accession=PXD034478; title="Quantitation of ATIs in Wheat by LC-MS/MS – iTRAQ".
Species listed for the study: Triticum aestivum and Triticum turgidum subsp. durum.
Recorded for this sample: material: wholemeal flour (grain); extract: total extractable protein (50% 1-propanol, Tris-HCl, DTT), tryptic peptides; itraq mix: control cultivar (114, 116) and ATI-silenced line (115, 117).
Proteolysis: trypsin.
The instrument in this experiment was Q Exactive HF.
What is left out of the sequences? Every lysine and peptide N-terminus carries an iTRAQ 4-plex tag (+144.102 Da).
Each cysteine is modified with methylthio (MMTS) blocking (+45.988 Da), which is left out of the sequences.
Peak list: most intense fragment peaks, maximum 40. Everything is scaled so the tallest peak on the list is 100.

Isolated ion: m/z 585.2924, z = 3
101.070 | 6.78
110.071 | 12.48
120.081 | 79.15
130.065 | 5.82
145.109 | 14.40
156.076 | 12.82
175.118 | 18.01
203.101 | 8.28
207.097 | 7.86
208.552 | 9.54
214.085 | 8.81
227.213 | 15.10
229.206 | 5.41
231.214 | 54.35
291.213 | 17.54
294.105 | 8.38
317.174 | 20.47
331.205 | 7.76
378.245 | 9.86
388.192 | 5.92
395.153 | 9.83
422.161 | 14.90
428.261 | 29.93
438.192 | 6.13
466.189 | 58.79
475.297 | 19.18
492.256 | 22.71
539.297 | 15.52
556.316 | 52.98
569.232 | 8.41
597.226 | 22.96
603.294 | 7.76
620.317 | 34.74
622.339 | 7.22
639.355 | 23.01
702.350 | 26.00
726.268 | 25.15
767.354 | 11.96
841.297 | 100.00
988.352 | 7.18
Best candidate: AGDSLNWEDFPSK, good
PTMs: only the fixed ones
Calculated monoisotopic mass: 1752.8562 Da
Matched intensity: 21%
Observed mass: 1752.855 Da
Labelled peaks:
101.070 | 6.78 <?>
110.071 | 12.48 <?>
120.081 | 79.15 <imm(F)>
130.065 | 5.82 <?>
145.109 | 14.40 <whole tag>
156.076 | 12.82 <?>
175.118 | 18.01 <?>
203.101 | 8.28 <?>
207.097 | 7.86 <?>
208.552 | 9.54 <?>
214.085 | 8.81 <?>
227.213 | 15.10 <?>
229.206 | 5.41 <?>
231.214 | 54.35 <?>
291.213 | 17.54 <y1>
294.105 | 8.38 <?>
317.174 | 20.47 <?>
331.205 | 7.76 <?>
378.245 | 9.86 <y2>
388.192 | 5.92 <b3>
395.153 | 9.83 <?>
422.161 | 14.90 <?>
428.261 | 29.93 <?>
438.192 | 6.13 <?>
466.189 | 58.79 <?>
475.297 | 19.18 <y3>
492.256 | 22.71 <?>
539.297 | 15.52 <?>
556.316 | 52.98 <?>
569.232 | 8.41 <?>
597.226 | 22.96 <?>
603.294 | 7.76 <?>
620.317 | 34.74 <?>
622.339 | 7.22 <?>
639.355 | 23.01 <?>
702.350 | 26.00 <b6>
726.268 | 25.15 <?>
767.354 | 11.96 <?>
841.297 | 100.00 <?>
988.352 | 7.18 <?>
Probably mixed in: CTAMEDFM[+15.9949]QGM[+15.9949]LR (3+, m/z 585.58): y1 at 175.118, b2 at 395.153, b3 at 466.189, y4 at 492.256, b4 at 597.226, y5 at 620.317, b5 at 726.268, y6 at 767.354, b6 at 841.297